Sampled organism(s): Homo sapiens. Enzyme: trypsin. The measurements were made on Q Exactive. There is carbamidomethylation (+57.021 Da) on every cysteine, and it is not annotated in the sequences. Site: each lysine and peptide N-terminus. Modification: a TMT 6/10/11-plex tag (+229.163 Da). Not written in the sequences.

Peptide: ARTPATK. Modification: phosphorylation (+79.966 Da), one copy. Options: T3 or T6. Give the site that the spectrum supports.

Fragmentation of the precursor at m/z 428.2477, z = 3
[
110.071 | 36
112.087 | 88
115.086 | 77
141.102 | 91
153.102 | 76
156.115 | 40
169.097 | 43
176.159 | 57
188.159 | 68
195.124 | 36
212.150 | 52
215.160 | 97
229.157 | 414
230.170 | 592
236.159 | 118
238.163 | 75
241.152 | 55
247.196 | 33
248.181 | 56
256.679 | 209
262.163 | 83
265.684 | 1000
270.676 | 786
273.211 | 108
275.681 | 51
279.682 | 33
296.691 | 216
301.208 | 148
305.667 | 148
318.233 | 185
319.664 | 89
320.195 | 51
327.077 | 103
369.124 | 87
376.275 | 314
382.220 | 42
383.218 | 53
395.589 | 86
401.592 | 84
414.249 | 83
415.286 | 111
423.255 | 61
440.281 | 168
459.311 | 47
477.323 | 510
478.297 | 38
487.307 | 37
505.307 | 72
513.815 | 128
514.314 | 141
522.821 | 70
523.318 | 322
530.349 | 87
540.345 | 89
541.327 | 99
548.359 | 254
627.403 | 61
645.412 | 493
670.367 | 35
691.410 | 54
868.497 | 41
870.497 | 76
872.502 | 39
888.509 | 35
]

There is a fit between y2 at 477.323, y3 at 548.359 and y4 at 645.412 and T3, and none between y2 at 477.323, y3 at 548.359 and y4 at 645.412 and T6. Assigned site T3: ART[Phospho]PATK.

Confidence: very strong
Annotation: [(376.275, "y1"), (477.323, "y2"), (548.359, "y3"), (645.412, "y4"), (301.208, "b1"), (229.157, "b2(2+)"), (319.664, "b3(2+)"), (459.311, "y2-H2O"), (530.349, "y3-H2O"), (627.403, "y4-H2O"), (440.281, "b2-NH3"), (540.345, "b3-H3PO4"), (270.676, "b3-H3PO4(2+)"), (273.211, "a1"), (395.589, "parent-H3PO4(3+)"), (141.102, "internal-PA-CO"), (169.097, "internal-PA"), (112.087, "immonium R-NH3"), (230.170, "intact tag")]